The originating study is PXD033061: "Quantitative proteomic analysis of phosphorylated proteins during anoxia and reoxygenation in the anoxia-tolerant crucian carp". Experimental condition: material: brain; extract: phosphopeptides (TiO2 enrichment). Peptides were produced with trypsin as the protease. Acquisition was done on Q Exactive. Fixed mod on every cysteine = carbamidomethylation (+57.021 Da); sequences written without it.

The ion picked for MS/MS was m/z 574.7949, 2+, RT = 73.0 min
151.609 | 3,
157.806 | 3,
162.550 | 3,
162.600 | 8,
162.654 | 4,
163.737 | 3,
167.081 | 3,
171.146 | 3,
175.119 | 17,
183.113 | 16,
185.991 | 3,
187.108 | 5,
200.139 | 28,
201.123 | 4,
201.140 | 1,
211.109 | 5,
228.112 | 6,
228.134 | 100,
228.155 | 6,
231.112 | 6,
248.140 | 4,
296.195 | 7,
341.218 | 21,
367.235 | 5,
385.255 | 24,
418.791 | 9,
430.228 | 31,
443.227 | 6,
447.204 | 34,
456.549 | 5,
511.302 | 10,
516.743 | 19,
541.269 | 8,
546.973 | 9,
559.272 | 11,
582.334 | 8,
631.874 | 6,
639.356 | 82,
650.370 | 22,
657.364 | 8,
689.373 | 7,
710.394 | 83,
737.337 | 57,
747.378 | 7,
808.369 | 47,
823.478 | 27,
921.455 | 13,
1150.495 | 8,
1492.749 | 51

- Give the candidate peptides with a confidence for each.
  LNIAGAGS(ph)PLR
Confidence in the match: 99%

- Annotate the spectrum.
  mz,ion
228.13,b_2
710.39,y_8-H3PO4
639.36,y_7-H3PO4
737.34,y_7
808.37,y_8
200.14,a_2
823.48,y_9-H3PO4
385.26,y_3
341.22,b_3
175.12,y_1
921.46,y_9
511.30,y_5-H3PO4
582.33,y_6-H3PO4
211.11,b_2-NH3

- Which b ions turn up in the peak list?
  b2 and b3.

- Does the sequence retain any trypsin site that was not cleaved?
  No missed cleavages.